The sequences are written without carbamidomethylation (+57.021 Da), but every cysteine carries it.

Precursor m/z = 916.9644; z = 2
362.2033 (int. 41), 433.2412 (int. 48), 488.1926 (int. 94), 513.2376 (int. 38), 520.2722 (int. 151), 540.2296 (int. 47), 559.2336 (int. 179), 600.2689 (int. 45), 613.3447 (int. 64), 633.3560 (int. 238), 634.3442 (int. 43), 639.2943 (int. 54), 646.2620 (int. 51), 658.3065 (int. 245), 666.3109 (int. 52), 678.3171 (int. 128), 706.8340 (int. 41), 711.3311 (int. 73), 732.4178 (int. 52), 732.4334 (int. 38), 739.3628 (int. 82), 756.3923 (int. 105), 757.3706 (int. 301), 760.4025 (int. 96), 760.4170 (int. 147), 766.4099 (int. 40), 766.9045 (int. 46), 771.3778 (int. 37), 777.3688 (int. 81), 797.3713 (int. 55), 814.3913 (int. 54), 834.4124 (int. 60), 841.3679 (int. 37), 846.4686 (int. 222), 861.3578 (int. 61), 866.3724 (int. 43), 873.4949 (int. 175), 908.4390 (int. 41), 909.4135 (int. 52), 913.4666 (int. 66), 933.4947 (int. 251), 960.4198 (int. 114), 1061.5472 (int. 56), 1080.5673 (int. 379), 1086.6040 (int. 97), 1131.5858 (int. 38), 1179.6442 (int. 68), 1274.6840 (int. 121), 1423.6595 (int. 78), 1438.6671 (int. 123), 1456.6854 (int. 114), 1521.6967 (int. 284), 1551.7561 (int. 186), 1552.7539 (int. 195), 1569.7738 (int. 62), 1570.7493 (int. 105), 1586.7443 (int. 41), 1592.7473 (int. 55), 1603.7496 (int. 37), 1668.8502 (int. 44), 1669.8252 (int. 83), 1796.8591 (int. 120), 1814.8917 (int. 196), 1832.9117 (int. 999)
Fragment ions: 613.3447 y5; 760.4170 y6 +F; 873.4949 y7 +I; 1086.6040 y9 +NV; 1274.6840 y11 +ST; 766.4099 y13 2+ +WA; 488.1926 b3 +WDW; 559.2336 b4 +A; 646.2620 b5 +S; 861.3578 b7 +TN; 960.4198 b8 +V; 1586.7443 b13-H2O; 908.4390 precursor-NH3 2+; 1832.9117 precursor; 766.9045 y13 2+ 13C
Candidate peptides: {"WDWASTNVIFNNRPL": 0.99}
Theoretical neutral mass: 1831.9006 Da
Explained intensity: 31%
Bond coverage: 9 of 14
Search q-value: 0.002
Source protein: Tail fiber protein (A0A6M4B7C7)
Protein positions: 535-549
Neutral mass: 1831.914 Da
Cleavage: one end was not made by the enzyme

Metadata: Enzymatic digestion was performed using trypsin. Spectra were acquired on timsTOF HT.